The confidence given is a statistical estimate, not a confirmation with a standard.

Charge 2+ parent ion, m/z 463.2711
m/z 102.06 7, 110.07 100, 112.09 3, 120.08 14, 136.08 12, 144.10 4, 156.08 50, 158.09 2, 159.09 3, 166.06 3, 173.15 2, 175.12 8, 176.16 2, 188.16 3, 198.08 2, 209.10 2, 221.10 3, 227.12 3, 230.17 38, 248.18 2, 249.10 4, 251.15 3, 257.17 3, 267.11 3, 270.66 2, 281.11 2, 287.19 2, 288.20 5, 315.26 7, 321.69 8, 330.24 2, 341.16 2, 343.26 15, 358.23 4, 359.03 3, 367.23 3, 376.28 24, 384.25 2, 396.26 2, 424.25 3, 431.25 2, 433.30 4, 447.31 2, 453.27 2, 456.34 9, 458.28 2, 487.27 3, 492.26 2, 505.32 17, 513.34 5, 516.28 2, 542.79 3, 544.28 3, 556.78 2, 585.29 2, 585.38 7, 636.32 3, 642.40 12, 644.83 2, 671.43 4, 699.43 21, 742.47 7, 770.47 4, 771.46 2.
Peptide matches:
1. [+229.1629]-LIEGGAH - 98%
Matched intensity: 57%
Source protein: NADPH--cytochrome P450 reductase (POR, P16435)
Observed mass: 924.528 Da
Order not fixed by the main ion series: none
Assignments:
imm(H) 110.07
y1 156.08
intact tag 230.17
b5 699.43
b1 343.26
b4 642.40
b2 456.34
imm(E) 102.06
b3 585.38
a1 315.26
a5 671.43
y2 227.12
y4 341.16
y2-H2O 209.10

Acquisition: Sample source (organism): Homo sapiens. Experimental condition: run type: fraction series; material: synovial tissue; mixed groups: rheumatoid arthritis pools and osteoarthritis pools; extract: high pH reversed-phase peptide fraction. Proteins were cut into peptides with trypsin. Run on Q Exactive, fragmented with HCD.